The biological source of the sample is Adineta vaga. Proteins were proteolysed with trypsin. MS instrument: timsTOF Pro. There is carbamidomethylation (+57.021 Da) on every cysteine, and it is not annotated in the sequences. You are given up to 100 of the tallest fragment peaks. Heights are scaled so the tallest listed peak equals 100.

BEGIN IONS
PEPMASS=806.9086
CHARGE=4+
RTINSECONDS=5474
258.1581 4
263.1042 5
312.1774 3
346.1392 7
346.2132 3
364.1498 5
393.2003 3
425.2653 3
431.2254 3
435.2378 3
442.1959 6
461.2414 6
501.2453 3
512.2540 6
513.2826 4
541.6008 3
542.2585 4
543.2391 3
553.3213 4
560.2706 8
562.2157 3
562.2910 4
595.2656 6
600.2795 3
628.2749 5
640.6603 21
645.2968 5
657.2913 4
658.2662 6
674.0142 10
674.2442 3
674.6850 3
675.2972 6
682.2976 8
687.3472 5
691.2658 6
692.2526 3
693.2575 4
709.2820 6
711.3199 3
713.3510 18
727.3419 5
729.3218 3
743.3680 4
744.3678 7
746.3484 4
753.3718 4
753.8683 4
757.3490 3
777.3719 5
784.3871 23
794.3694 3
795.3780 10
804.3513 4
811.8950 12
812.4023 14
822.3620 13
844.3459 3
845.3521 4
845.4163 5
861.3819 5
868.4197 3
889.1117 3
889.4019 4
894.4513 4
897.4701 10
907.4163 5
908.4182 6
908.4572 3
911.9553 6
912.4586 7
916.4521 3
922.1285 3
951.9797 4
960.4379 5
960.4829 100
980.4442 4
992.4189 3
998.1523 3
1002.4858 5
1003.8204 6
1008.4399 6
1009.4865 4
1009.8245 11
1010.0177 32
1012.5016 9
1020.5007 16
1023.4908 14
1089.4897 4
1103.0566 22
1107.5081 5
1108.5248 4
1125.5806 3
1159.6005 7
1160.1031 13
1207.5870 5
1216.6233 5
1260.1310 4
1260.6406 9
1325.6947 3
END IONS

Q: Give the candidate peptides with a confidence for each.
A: VVFDTGSSNLWIPSVHCSLLDIACQLHR
Probability: 99%
Next best: none

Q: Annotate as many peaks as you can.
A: 1010.0177 y17++ | 784.3871 y6 | 1103.0566 y18++ | 713.3510 y5 | 1020.5007 b10 | 812.4023 y13++ isotope | 1160.1031 y19++ isotope | 811.8950 y13++ | 1009.8245 y26+++ isotope | 897.4701 y7 | 1012.5016 y8 | 1260.6406 y21++ isotope | 1159.6005 y19++ | 346.1392 int. FDT-H2O | 461.2414 b4 | 1216.6233 y20++ | 1002.4858 b10-H2O | 263.1042 int. FD | 364.1498 int. FDT | 907.4163 b9 | 1260.1310 y21++ | 562.2910 b5 | 1009.4865 y26+++ | 553.3213 y4 | 889.4019 b9-H2O | 743.3680 y12++ | 501.2453 int. SNLW | 541.6008 y13+++ | 312.1774 y2 | 1125.5806 y9 | 1325.6947 y11 | 425.2653 y3 | 922.1285 y24+++ | 346.2132 b3

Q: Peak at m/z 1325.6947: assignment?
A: That's y11 at m/z 1325.6947, in other words the last 11 residues (SLLDIACQLHR), charge 1+.